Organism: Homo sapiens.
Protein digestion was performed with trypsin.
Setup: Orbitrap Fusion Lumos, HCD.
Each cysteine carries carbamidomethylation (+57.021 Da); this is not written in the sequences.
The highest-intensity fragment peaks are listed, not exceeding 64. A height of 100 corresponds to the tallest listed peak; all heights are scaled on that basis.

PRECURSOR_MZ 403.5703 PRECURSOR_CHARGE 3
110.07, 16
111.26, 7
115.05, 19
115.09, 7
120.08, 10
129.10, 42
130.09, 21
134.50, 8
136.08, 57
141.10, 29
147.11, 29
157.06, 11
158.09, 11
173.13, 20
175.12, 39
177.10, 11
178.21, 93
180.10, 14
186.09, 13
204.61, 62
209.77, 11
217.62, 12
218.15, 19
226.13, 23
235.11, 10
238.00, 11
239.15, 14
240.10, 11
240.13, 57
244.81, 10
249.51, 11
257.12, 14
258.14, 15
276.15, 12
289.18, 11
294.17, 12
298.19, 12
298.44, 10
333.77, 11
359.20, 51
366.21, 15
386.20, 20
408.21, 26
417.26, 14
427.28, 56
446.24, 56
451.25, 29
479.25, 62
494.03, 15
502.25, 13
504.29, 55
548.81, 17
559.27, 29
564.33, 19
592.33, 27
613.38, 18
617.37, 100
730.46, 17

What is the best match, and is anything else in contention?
{"RHNALLSK[GG]R": "99%"}

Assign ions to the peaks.
- H immonium, 110.07
- y1-NH3, 158.09
- y1, 175.12
- b3++, 204.61
- b4++, 240.13
- b2-H2O, 276.15
- b2, 294.17
- b3, 408.21
- y2, 417.26
- a4, 451.25
- b4, 479.25
- y3, 504.29
- a5, 564.33
- b5, 592.33
- y4, 617.37
- y5, 730.46